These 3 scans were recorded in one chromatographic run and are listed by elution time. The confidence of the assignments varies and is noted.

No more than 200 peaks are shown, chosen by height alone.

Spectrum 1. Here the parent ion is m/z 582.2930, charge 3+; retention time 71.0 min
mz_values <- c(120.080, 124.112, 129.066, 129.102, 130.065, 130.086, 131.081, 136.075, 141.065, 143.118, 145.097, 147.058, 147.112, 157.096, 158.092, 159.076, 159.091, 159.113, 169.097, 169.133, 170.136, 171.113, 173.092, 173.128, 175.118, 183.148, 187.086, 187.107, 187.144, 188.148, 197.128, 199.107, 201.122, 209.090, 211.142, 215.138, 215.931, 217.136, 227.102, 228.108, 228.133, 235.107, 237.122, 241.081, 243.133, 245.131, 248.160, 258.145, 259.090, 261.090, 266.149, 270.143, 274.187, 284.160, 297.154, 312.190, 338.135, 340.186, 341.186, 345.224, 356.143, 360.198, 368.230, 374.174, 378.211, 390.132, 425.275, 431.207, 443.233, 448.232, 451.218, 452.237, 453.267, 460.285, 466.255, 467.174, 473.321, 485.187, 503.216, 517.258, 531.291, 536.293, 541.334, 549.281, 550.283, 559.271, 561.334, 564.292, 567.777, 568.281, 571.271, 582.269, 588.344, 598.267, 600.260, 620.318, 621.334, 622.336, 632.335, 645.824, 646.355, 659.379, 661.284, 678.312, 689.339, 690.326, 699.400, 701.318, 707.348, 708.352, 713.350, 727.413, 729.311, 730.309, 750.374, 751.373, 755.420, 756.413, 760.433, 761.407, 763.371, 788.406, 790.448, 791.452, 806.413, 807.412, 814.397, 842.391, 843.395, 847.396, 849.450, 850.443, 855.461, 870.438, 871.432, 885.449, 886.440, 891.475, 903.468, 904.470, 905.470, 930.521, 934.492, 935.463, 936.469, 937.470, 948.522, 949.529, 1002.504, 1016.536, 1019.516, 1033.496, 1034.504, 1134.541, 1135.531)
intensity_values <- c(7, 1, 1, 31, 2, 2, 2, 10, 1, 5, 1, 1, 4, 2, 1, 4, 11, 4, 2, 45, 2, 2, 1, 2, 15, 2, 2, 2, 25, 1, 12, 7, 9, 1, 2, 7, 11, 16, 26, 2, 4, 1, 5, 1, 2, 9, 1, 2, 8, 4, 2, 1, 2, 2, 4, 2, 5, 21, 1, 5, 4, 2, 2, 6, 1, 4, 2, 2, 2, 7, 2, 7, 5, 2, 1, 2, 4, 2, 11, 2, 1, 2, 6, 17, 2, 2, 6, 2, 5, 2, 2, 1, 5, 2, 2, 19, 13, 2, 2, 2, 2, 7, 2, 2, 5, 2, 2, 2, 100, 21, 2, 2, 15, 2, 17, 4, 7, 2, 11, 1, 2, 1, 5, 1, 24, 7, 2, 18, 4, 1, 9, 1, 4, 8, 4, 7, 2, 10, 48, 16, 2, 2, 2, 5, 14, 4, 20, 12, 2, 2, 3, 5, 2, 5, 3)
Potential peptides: {"IMEEPELPVSATC[Propionamide]VR": "likely"}
Fragment assignments: 175.118 y_1+ +R; 274.187 y_2+ +V; 448.232 y_3+ +C[Propionamide]; 549.281 y_4+ +T; 620.318 y_5+ +A; 707.348 y_6+ +S; 806.413 y_7+ +V; 903.468 y_8+ +P; 452.237 y_8++; 1016.536 y_9+ +L; 245.131 b_2+ +IM; 374.174 b_3+ +E; 503.216 b_4+ +E; 600.260 b_5+ +P; 729.311 b_6+ +E; 842.391 b_7+ +L; 158.092 y_1-NH3+; 431.207 y_3-NH3+; 689.339 y_6-H2O+; 690.326 y_6-NH3+; 788.406 y_7-H2O+; 885.449 y_8-H2O+; 886.440 y_8-NH3+; 443.233 y_8-H2O++; 564.292 y_10-H2O++; 217.136 a_2+; 701.318 a_6+; 814.397 a_7+; 258.145 int. VSA; 266.149 int. PVS-H2O; 284.160 int. PVS; 338.135 int. EEP-H2O; 340.186 int. PEL; 356.143 int. EEP; 390.132 int. MEE; 485.187 int. EEPE; 341.186 int. PEL isotope; 550.283 y_4+ isotope; 708.352 y_6+ isotope; 730.309 b_6+ isotope; 807.412 y_7+ isotope; 843.395 b_7+ isotope; 904.470 y_8+ isotope; 905.470 y_8+ 2nd isotope

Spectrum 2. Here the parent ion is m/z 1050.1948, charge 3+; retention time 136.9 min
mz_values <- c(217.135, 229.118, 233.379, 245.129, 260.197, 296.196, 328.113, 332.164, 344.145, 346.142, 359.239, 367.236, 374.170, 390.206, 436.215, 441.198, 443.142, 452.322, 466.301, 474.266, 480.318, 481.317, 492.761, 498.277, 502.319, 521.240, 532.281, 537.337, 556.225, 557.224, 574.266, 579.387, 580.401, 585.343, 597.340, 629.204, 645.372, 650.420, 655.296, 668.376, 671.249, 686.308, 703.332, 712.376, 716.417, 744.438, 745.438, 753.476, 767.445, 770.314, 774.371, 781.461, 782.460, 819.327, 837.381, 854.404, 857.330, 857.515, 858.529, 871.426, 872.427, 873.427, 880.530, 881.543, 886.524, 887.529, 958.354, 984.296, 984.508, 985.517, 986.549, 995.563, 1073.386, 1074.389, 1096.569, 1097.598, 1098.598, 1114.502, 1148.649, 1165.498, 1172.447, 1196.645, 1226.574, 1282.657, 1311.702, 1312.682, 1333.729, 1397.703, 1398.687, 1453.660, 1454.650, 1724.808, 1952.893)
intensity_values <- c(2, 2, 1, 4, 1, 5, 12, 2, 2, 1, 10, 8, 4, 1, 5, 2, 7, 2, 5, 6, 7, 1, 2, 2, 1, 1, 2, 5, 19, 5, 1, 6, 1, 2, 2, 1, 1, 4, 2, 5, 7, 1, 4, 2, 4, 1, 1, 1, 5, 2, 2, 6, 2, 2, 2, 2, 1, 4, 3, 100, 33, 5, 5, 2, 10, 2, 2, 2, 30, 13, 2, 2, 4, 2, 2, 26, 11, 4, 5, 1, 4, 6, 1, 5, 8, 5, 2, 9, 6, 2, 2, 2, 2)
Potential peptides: {"LGIPVVAMVDTN[Deamidated]ADPDDIDVIIPANDDAIR": "probable"}
Fragment assignments: 359.239 y_3+ +AIR; 474.266 y_4+ +D; 703.332 y_6+ +ND; 774.371 y_7+ +A; 871.426 y_8+ +P; 436.215 y_8++; 984.508 y_9+ +I; 492.761 y_9++; 1097.598 y_10+ +I; 1196.645 y_11+ +V; 1311.702 y_12+ +D; 480.318 b_5+; 579.387 b_6+ +V; 650.420 b_7+ +A; 781.461 b_8+ +M; 880.530 b_9+ +V; 995.563 b_10+ +D; 1282.657 b_13+ +TN[Deamidated]A; 1397.703 b_14+ +D; 1724.808 b_17+ +PDD; 1952.893 b_19+ +ID; 686.308 y_6-NH3+; 854.404 y_8-NH3+; 452.322 a_5+; 229.118 int. DI; 296.196 int. PVV; 328.113 int. DPD; 344.145 int. DDI; 346.142 int. MVD; 367.236 int. GIPV; 441.198 int. PDDI; 443.142 int. DPDD; 498.277 int. PVVAM; 556.225 int. PDDID; 597.340 int. PVVAMV; 655.296 int. PDDIDV; 481.317 b_5+ isotope; 557.224 int. PDDID isotope; 782.460 b_8+ isotope; 872.427 y_8+ isotope; 873.427 y_8+ 2nd isotope; 985.517 y_9+ isotope; 1098.598 y_10+ isotope

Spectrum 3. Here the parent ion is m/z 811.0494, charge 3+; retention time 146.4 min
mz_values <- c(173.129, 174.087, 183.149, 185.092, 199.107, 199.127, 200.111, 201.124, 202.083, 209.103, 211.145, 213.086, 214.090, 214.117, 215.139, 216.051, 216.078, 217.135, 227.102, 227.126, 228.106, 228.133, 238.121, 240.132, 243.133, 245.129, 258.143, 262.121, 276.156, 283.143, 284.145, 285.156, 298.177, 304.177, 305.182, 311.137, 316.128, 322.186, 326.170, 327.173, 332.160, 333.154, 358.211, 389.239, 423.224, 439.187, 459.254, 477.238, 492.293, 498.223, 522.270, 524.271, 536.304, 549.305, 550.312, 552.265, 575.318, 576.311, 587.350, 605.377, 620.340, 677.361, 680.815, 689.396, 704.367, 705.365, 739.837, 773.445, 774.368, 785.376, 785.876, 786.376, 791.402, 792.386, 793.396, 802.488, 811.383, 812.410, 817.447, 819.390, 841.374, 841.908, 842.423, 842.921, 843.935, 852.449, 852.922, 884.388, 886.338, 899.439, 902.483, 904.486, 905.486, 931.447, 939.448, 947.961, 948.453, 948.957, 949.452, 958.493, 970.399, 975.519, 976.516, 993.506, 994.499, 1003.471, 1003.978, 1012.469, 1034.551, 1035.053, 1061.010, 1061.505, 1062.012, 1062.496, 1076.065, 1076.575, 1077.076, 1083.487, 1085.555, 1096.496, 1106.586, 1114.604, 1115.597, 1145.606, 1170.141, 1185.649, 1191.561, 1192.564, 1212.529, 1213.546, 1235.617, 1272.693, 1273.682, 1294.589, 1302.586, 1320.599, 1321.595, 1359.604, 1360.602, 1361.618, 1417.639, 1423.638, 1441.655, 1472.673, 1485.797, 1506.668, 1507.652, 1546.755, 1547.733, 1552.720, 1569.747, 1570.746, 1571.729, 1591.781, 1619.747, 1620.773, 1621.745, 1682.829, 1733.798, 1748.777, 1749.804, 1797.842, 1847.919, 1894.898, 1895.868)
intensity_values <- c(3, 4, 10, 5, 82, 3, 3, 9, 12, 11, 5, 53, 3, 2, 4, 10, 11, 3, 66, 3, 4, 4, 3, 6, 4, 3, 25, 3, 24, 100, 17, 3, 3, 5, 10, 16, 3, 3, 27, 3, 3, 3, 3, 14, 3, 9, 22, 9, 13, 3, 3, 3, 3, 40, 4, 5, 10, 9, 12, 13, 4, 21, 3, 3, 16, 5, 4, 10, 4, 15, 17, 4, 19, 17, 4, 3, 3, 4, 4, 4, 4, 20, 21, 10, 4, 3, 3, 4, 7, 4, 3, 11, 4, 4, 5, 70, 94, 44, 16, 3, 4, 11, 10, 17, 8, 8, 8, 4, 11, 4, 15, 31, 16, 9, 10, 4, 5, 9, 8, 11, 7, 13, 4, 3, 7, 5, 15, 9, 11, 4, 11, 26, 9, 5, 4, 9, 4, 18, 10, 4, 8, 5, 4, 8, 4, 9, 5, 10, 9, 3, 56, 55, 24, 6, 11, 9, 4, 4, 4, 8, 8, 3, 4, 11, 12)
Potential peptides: {"YFPEPDLPIFEIEDEWIEK, carrying a sodium ion in place of a proton (+21.982 Da) at an undetermined site": "probable"}
Fragment assignments: 276.156 y_2+ +EK; 389.239 y_3+ +I; 575.318 y_4+ +W; 704.367 y_5+ +E; 819.390 y_6+ +D; 970.399 y_7+ +E[Cation:Na]; 1083.487 y_8+ +I; 1212.529 y_9+ +E; 1359.604 y_10+ +F; 1472.673 y_11+ +I; 1569.747 y_12+ +P; 785.376 y_12++; 1682.829 y_13+ +L; 841.908 y_13++; 1797.842 y_14+ +D; 899.439 y_14++; 1894.898 y_15+ +P; 947.961 y_15++; 1012.469 y_16++ +E; 1061.010 y_17++ +P; 311.137 b_2+ +YF; 258.143 y_2-H2O+; 1552.720 y_12-NH3+; 939.448 y_15-NH3++; 1003.471 y_16-H2O++; 283.143 a_2+; 326.170 int. PDL; 358.211 int. PIF; 423.224 int. PDLP; 536.304 int. PDLPI; 552.265 int. PEPDL; 284.145 a_2+ isotope; 327.173 int. PDL isotope; 705.365 y_5+ isotope; 785.876 y_12++ isotope; 786.376 y_12++ 2nd isotope; 1003.978 y_16-H2O++ isotope; 1061.505 y_17++ isotope; 1062.012 y_17++ 2nd isotope; 1360.602 y_10+ isotope; 1570.746 y_12+ isotope

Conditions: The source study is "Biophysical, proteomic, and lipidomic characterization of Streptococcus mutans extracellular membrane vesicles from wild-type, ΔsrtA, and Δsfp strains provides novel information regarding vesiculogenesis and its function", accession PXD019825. Sample from Streptococcus mutans serotype C. Sample details: material: cytoplasmic membrane; medium: Terleckyj defined medium; genotype: srtA deletion. The protease used was trypsin. The peptides were measured on Q Exactive HF.